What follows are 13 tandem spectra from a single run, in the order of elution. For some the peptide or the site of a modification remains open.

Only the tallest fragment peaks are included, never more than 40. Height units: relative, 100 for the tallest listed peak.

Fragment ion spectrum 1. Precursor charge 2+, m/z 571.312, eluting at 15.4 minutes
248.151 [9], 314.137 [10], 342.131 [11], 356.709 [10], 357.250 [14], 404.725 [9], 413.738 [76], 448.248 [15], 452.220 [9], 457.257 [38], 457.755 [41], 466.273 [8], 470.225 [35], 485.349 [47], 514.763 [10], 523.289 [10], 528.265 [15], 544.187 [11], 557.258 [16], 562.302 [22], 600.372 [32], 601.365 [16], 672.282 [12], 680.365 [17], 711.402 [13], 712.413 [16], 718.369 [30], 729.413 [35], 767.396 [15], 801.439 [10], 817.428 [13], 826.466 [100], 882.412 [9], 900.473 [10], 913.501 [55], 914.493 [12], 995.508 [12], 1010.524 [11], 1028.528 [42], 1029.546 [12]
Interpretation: LDSPEDKPLK
Match probability: 99%
Interpreted peaks:
  826.466 y7
  413.738 y7 2+
  913.501 y8
  485.349 y4
  1028.528 y9
  457.755 y8 2+ isotope
  457.257 y8 2+
  470.225 internal-PEDK
  729.413 y6
  600.372 y5
  562.302 precursor-H2O 2+
  680.365 internal-PEDKPL
  448.248 y8-H2O 2+
  357.250 y3
  711.402 y6-H2O
  995.508 b9
  342.131 internal-PED
  1010.524 y9-H2O
  514.763 y9 2+
  314.137 internal-SPE
  882.412 b8

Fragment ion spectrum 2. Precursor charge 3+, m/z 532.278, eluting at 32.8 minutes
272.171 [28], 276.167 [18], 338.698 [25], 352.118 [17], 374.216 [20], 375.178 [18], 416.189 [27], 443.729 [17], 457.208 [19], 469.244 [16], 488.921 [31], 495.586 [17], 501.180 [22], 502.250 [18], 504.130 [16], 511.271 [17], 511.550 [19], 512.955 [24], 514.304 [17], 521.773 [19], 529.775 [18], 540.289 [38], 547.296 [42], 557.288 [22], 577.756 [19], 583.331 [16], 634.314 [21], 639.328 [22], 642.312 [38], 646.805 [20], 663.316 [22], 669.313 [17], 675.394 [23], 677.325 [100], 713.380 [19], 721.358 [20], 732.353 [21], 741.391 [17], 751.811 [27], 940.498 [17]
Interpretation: LKAEDTFDKQFPR
Match probability: 99%
Interpreted peaks:
  677.325 y11 2+
  547.296 y4
  272.171 y2
  675.394 y5
  557.288 b5
  732.353 y12-H2O 2+
  469.244 y7 2+

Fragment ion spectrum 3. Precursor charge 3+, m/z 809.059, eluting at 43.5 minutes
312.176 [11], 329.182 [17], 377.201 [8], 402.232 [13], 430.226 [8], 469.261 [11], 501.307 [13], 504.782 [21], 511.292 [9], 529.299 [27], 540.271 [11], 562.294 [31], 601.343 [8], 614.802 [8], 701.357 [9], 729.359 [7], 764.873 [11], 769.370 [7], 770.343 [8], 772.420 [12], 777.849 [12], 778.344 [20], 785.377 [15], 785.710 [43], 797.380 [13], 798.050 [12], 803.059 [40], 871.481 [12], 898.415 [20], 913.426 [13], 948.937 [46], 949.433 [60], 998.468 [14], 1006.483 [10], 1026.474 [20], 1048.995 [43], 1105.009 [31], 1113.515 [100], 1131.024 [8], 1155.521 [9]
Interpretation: AKETVATAVHDFEQEQTYTEK
Match probability: 99%
Interpreted peaks:
  1113.515 y19 2+
  949.433 y16 2+ isotope
  948.937 y16 2+
  1048.995 y18 2+
  803.059 precursor-H2O 3+
  562.294 b11 2+
  1105.009 y19-NH3 2+
  529.299 b5
  504.782 b10 2+
  1026.474 y8
  898.415 y7
  778.344 y12 2+ isotope
  329.182 b3
  785.377 y20 3+
  998.468 y17 2+
  913.426 y15 2+
  501.307 a5
  402.232 a4
  777.849 y12 2+
  772.420 b8
  871.481 b9
  540.271 y4
  1155.521 y9
  511.292 b5-H2O
  377.201 y3
  1131.024 b20-H2O 2+
  430.226 b4
  769.370 y6

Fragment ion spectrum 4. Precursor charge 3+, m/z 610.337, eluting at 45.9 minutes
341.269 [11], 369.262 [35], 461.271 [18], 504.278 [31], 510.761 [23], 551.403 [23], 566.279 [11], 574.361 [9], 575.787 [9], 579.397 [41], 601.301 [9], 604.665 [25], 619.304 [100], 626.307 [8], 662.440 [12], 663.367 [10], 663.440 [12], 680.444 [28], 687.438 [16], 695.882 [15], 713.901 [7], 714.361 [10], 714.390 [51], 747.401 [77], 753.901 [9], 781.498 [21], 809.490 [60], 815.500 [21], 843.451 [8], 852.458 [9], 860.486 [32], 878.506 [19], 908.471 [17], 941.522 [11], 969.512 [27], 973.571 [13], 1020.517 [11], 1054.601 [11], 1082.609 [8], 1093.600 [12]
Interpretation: RVLPLTEC[Carbamidomethyl]LKDTVER
Match probability: 99%
Interpreted peaks:
  619.304 y5
  747.401 y6
  809.490 b7
  579.397 b5
  369.262 b3
  860.486 y7
  504.278 y4
  680.444 b6
  969.512 b8
  604.665 precursor-NH3 3+
  510.761 y8 2+
  551.403 a5
  781.498 a7
  662.440 b6-H2O
  341.269 a3
  941.522 a8
  1020.517 y8
  566.279 y9-H2O 2+
  663.367 b11 2+
  601.301 y5-H2O
  1082.609 b9
  843.451 y7-NH3

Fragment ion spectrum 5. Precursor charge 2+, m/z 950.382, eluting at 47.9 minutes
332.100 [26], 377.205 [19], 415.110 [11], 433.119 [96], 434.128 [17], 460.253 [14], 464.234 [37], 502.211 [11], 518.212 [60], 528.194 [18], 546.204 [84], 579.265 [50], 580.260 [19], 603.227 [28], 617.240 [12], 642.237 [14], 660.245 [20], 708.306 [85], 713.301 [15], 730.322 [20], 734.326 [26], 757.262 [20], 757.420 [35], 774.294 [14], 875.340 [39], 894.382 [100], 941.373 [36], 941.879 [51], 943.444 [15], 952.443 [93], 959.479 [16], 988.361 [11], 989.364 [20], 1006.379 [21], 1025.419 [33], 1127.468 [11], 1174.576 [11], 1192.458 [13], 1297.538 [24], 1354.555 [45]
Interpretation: SDDDLGGNTMWEDSETK
Match probability: 99%
Interpreted peaks:
  894.382 y7
  433.119 b4
  708.306 y6
  546.204 b5
  518.212 a5
  941.879 precursor-NH3 2+
  579.265 y5
  1354.555 y12
  875.340 b9
  464.234 y4
  941.373 precursor-H2O 2+
  1025.419 y8
  603.227 b6
  734.326 y13 2+
  1297.538 y11
  1006.379 b10
  989.364 b10-NH3
  757.262 b8-NH3
  660.245 b7
  377.205 y3
  528.194 b5-H2O
  642.237 b7-H2O
  774.294 b8
  1192.458 b11
  415.110 b4-H2O
  988.361 b10-H2O

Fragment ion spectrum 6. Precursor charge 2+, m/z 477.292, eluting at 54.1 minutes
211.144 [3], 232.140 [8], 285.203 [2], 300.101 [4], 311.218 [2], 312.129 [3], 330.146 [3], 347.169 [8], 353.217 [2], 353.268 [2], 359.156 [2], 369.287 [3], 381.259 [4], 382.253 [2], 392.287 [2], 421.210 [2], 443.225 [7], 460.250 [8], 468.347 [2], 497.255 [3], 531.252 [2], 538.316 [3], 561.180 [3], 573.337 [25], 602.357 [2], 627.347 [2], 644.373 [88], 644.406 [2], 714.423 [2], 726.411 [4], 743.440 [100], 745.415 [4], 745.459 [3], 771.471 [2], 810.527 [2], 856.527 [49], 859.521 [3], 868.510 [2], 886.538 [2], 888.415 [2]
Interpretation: PLVALLDGR
Match probability: 90%
Interpreted peaks:
  743.440 y7
  644.373 y6
  856.527 y8
  573.337 y5
  232.140 y2
  347.169 y3
  460.250 y4
  443.225 y4-NH3
  726.411 y7-NH3
  211.144 b2
  330.146 y3-NH3
  627.347 y6-NH3

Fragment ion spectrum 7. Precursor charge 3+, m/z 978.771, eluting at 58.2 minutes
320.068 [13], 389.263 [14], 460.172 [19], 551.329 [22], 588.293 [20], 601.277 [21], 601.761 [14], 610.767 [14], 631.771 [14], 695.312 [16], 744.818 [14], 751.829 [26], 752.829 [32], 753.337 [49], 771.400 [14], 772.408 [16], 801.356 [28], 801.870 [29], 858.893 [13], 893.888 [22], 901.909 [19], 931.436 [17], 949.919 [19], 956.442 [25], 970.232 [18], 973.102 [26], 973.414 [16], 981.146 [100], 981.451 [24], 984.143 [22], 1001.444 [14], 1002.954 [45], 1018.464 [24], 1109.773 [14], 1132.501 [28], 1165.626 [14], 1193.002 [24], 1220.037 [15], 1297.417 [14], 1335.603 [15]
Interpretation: IESGC[Carbamidomethyl]RPLGC[Carbamidomethyl]AWDVNSNSC[Carbamidomethyl]GYYQLK
Match probability: 90%
Interpreted peaks:
  801.356 b14 2+
  1132.501 y9
  751.829 b13 2+
  973.102 precursor-NH3 3+
  1018.464 y8
  893.888 y15-H2O 2+
  551.329 y4
  601.277 b11 2+
  949.919 b17-H2O 2+
  901.909 b16 2+
  931.436 y7
  601.761 y10-NH3 2+
  1001.444 y8-NH3
  771.400 y6

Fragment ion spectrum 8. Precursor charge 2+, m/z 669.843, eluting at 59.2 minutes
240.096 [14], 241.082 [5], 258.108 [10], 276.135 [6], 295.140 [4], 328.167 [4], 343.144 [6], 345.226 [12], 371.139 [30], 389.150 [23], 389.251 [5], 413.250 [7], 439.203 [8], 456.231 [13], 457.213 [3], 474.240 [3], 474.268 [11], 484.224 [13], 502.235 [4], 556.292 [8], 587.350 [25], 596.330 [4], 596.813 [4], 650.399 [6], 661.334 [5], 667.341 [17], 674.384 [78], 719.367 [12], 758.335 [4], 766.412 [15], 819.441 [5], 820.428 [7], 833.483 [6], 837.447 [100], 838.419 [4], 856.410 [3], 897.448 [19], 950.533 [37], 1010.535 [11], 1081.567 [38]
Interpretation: EQMIYSIEGLR
Match probability: 99%
Interpreted peaks:
  837.447 y7
  674.384 y6
  1081.567 y9
  950.533 y8
  371.139 b3-H2O
  587.350 y5
  389.150 b3
  240.096 b2-H2O
  484.224 b4-H2O
  345.226 y3
  474.268 y4
  258.108 b2
  820.428 y7-NH3
  241.082 b2-NH3
  661.334 precursor-NH3 2+
  819.441 y7-H2O
  502.235 b4
  596.813 y10-NH3 2+
  474.240 a4
Looks chimeric with: GAAGALMVYDITR/2 at m/z 669.35, with y3 389.251, y5 667.341, y6 766.412, y7 897.448, y8 1010.535

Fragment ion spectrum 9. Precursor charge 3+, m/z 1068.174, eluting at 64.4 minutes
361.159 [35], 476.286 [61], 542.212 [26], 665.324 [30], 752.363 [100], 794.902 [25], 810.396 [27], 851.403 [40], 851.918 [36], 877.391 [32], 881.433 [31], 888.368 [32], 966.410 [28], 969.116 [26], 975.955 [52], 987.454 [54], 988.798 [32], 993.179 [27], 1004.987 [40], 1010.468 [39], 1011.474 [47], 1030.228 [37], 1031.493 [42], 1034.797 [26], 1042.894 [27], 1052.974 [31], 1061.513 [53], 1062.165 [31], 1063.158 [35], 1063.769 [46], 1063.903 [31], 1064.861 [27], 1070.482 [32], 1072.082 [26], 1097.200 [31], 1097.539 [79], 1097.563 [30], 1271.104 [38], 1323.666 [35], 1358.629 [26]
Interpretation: LEGHLDSPTGLELSHDGSYLASNSMDSTIR
Match probability: 60%
Could also be: something unlisted (40%)
Interpreted peaks:
  752.363 b7
  476.286 y4
  1061.513 b20 2+
  1011.474 y9 isotope
  851.403 b16 2+
  1010.468 y9
  877.391 y16 2+
  1062.165 precursor-H2O 3+
  665.324 b6

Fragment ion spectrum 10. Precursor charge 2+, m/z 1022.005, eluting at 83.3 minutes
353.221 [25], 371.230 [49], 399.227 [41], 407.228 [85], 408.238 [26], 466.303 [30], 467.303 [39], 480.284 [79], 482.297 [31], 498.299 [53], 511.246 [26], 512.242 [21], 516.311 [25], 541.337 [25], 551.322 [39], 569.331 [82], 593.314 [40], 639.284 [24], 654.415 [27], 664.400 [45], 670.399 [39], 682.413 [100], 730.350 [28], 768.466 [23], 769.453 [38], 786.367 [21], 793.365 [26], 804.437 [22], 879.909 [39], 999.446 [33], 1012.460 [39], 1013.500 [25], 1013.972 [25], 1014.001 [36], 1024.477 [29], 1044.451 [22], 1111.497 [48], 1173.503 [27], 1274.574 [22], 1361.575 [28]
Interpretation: SPLTVALSYDNGMTWPYK
Match probability: 90%
Interpreted peaks:
  682.413 b7
  407.228 y3
  569.331 b6
  480.284 b5-H2O
  498.299 b5
  371.230 a4
  1111.497 y9
  664.400 b7-H2O
  399.227 b4
  593.314 y4
  551.322 b6-H2O
  769.453 b8
  1014.001 precursor-NH3 2+ isotope
  1361.575 y11
  1013.500 precursor-NH3 2+
  541.337 a6
  1274.574 y10

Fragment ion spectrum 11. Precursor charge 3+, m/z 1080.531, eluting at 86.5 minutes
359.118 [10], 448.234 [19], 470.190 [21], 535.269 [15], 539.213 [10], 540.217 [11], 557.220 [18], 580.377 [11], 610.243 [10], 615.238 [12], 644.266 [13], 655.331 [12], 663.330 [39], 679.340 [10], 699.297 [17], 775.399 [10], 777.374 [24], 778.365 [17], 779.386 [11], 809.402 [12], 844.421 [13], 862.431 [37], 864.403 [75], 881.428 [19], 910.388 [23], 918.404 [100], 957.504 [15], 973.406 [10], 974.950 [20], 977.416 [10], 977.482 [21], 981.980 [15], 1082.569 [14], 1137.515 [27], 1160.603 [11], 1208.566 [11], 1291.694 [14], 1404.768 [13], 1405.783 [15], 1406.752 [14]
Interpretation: ISFSAATTTIGQLIPENESAAC[Carbamidomethyl]LSNGASC[Carbamidomethyl]LR
Match probability: 90%
Interpreted peaks:
  918.404 y17 2+
  864.403 y8
  663.330 y6
  862.431 b9-H2O
  1137.515 y10
  777.374 y7
  977.482 y9
  470.190 internal-PENE
  974.950 y18 2+
  448.234 y3
  557.220 internal-PENES
  535.269 y4
  1291.694 b13
  1404.768 b14
  1208.566 y11
  779.386 b8
  1160.603 b12-H2O

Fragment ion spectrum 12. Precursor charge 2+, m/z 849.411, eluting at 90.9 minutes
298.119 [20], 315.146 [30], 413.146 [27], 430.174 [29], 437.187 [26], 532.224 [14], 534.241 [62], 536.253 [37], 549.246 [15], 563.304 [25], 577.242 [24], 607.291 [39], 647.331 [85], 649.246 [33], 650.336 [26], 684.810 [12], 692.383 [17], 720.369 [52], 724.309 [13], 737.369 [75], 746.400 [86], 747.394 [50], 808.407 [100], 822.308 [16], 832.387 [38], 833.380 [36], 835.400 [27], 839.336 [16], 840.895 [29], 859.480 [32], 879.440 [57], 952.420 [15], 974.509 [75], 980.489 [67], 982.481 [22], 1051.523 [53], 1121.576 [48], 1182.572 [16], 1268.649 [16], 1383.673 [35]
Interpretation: WQDFFDIVIC[Carbamidomethyl]QAR
Match probability: 99%
Interpreted peaks:
  746.400 y6
  647.331 y5
  974.509 y8
  534.241 y4
  1121.576 y9
  1383.673 y11
  859.480 y7
  315.146 b2
  840.895 precursor-NH3 2+
  430.174 b3
  413.146 b3-NH3
  577.242 b4
  298.119 b2-NH3
  1268.649 y10
  822.308 b6-NH3
  839.336 b6
  549.246 a4
  952.420 b7
  724.309 b5

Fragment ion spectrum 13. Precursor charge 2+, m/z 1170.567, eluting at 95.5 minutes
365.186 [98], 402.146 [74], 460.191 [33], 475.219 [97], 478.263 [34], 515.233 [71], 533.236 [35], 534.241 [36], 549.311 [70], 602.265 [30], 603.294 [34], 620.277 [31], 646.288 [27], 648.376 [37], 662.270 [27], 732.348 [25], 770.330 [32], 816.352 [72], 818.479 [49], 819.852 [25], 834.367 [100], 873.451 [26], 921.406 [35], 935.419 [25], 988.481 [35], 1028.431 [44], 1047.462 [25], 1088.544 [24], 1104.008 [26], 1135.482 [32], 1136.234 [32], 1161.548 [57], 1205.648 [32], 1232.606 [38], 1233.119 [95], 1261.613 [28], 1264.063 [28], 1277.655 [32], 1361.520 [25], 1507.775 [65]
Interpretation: C[Carbamidomethyl]ASTISDVTEAC[Carbamidomethyl]LNGLVALMSK
Match probability: 90%
Interpreted peaks:
  834.367 b8
  365.186 y3
  402.146 b4-H2O
  816.352 b8-H2O
  515.233 b5-H2O
  549.311 y5
  1161.548 precursor-H2O 2+
  818.479 y8
  648.376 y6
  533.236 b5
  478.263 y4
  1135.482 b11
  1205.648 y11
  620.277 b6
  602.265 b6-H2O
  935.419 b9

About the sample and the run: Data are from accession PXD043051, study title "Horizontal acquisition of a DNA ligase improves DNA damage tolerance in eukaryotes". The sample was prepared from Adineta vaga. Sample details: material: whole animal soluble protein extract. Protein cleavage by trypsin. MS used: timsTOF Pro.